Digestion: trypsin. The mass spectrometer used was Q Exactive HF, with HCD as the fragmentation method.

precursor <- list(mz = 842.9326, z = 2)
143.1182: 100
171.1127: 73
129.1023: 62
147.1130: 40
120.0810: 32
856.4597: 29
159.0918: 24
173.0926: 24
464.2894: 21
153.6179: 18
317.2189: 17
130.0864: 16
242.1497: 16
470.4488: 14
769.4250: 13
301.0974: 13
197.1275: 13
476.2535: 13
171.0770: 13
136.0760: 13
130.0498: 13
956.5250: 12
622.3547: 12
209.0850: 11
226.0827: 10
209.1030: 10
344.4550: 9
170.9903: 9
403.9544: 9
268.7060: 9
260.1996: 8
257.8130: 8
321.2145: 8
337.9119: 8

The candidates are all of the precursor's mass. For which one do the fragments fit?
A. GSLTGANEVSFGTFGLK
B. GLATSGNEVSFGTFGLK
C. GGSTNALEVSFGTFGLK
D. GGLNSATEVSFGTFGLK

B
Count the b and y ions that match: 7 for A, 9 for B, 7 for C and 7 for D.

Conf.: 99%
Assignments: y1 (147.1130), y2 (260.1996), y3 (317.2189), y4 (464.2894), y6 (622.3547), y7 (769.4250), y8 (856.4597), b2 (171.1127), b3 (242.1497), y1-H2O (129.1023), y1-NH3 (130.0864), a2 (143.1182), int AT (173.0926), F immonium (120.0810)